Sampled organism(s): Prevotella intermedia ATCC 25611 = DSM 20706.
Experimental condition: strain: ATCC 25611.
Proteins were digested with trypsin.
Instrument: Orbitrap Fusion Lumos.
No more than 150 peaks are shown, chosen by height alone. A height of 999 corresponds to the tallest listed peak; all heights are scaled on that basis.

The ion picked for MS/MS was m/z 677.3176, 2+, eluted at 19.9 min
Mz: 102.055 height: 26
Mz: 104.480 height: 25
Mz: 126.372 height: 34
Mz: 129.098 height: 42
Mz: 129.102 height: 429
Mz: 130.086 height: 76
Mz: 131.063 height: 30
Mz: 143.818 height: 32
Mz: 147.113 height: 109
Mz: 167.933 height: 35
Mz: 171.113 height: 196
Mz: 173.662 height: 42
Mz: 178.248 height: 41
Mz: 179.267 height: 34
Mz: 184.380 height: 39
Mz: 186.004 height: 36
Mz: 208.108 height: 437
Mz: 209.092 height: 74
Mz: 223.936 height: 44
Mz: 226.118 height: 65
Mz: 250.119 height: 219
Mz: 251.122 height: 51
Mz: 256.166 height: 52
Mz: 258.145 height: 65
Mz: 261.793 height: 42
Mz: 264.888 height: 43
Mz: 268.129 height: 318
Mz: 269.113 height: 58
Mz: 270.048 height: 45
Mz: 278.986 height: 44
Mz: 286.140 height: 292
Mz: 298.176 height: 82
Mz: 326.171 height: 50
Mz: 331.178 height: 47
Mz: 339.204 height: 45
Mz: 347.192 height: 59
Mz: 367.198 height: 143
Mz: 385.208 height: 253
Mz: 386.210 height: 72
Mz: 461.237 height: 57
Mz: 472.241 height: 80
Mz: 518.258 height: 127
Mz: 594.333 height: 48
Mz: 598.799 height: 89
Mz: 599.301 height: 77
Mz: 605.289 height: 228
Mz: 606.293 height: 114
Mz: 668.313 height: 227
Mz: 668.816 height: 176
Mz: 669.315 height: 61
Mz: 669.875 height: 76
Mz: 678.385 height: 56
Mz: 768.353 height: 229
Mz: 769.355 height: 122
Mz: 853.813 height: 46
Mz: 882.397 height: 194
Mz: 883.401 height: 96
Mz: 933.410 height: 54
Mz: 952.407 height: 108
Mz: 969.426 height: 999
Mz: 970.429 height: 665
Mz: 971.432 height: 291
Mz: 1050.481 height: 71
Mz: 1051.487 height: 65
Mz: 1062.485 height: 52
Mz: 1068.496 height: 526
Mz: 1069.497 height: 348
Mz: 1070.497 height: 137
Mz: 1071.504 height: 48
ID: [Acetyl]-DKVSNYSGNAEK (probable)
Monoisotopic mass: 1352.6208 Da
Error: -0.1 ppm
Bonds covered: 10 of 11
Order not fixed by the main ion series: A10-E11
Explained peaks: 102.055 [Imm-E]; 129.102 [y(1)-H2O]; 130.086 [y(1)-NH3]; 147.113 [y(1)]; 258.145 [a(2)]; 268.129 [b(2)-H2O]; 269.113 [b(2)-NH3]; 286.140 [b(2)]; 347.192 [y(3)]; 367.198 [b(3)-H2O]; 385.208 [b(3)]; 386.210 [b(3) isotope]; 461.237 [y(4)]; 472.241 [b(4)]; 518.258 [y(5)]; 598.799 [y(11)^2]; 599.301 [y(11)^2 isotope]; 605.289 [y(6)]; 606.293 [y(6) isotope]; 668.313 [precursor-H2O^2]; 668.816 [precursor-H2O^2 isotope]; 669.315 [precursor-H2O^2 2nd isotope]; 768.353 [y(7)]; 769.355 [y(7) isotope]; 882.397 [y(8)]; 883.401 [y(8) isotope]; 952.407 [y(9)-NH3]; 969.426 [y(9)]; 970.429 [y(9) isotope]; 971.432 [y(9) 2nd isotope]; 1050.481 [y(10)-H2O]; 1051.487 [y(10)-H2O isotope]; 1068.496 [y(10)]; 1069.497 [y(10) isotope]; 1070.497 [y(10) 2nd isotope]; 1071.504 [y(10) 3rd isotope]